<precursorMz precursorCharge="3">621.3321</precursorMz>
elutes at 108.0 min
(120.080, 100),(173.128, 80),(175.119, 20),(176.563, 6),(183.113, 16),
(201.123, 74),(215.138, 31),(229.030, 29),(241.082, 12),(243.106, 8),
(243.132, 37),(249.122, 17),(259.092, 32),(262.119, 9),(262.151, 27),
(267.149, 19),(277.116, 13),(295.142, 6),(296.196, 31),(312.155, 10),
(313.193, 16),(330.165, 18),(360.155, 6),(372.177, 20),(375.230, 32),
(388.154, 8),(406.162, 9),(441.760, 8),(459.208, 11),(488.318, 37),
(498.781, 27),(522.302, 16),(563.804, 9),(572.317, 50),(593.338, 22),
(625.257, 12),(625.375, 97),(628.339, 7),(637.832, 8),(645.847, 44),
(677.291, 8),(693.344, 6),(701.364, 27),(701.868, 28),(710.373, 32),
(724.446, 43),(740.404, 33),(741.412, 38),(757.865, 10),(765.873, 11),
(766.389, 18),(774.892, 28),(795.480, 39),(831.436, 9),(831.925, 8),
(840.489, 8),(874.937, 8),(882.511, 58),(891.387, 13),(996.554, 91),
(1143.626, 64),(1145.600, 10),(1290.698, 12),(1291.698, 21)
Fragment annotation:
m/z 120.08: Imm-F
m/z 173.13: a2+
m/z 175.12: y1+
m/z 183.11: b2-H2O+
m/z 201.12: b2+
m/z 215.14: int LE-CO
m/z 241.08: int EE-H2O
m/z 243.13: int LE
m/z 249.12: int EF-CO
m/z 259.09: int EE
m/z 262.12: int FN
m/z 262.15: y2+
m/z 267.15: int FF-CO
m/z 277.12: int EF
m/z 295.14: int FF
m/z 296.20: b3-H2O+
m/z 312.16: int SLE-H2O
m/z 313.19: y5++
m/z 330.17: int SLE
m/z 372.18: int LEE
m/z 375.23: y3+
m/z 406.16: int EEF
m/z 441.76: y8++
m/z 459.21: int SLEE
m/z 488.32: y4+
m/z 498.78: y9++
m/z 563.80: y10-NH3++
m/z 572.32: y10++
m/z 625.38: y5+
m/z 645.85: y11++
m/z 710.37: y12++
m/z 724.45: y6+
m/z 766.39: y13-NH3++
m/z 774.89: y13++
m/z 795.48: y7+
m/z 831.44: y14++
m/z 882.51: y8+
m/z 996.55: y9+
m/z 1143.63: y10+
m/z 1290.70: y11+
Sequence: LSLEEFFNSAVHLLSR
Conf.: 99%
Modifications: none
Calculated mass: 1860.9734 Da
Mass error: +0.6 ppm
Cleavages seen: 14 of 15
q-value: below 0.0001
Protein's organism: Homo sapiens
Measured neutral mass: 1860.974 Da
Stretches of unproven order: L1-S2

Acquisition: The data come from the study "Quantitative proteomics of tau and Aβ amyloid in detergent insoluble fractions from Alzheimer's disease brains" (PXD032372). Origin (species): Homo sapiens. The protease here was trypsin. Acquired on Orbitrap Eclipse with HCD.